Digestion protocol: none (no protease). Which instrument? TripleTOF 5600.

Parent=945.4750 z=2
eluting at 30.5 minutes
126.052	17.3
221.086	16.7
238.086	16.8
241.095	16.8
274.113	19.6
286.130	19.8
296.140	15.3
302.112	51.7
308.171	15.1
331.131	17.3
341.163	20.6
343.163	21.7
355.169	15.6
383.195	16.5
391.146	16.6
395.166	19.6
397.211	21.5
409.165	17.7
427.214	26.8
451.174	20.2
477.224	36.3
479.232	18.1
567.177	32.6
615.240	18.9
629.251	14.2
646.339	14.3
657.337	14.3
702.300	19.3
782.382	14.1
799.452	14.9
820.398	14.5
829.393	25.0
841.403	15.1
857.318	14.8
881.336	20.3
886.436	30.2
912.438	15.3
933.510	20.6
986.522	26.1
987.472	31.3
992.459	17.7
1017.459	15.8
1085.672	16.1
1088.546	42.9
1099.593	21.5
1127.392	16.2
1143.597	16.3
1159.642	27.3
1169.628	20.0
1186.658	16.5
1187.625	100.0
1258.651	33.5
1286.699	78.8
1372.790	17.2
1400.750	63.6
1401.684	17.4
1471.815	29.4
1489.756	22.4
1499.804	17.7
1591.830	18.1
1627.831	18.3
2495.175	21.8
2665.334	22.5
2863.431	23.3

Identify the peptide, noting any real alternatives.
- DWIVDRTTTVVNVEGDA (prob. 0.99)

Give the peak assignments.
391.146 y4, 302.112 b2, 886.436 b7, 987.472 b8, 1088.546 b9, 1187.625 b10, 1286.699 b11, 1400.750 b12, 1499.804 b13, 986.522 y10-H2O, 1169.628 b10-H2O, 274.113 a2, 1471.815 a13, 343.163 int NVE

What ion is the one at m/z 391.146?
m/z 391.146 is assigned as y4, that is, the last 4 residues (EGDA), charge 1+.

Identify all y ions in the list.
y4.

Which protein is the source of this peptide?
Neutral amino acid transporter A (SLC1A4, P43007), residues 452 to 468.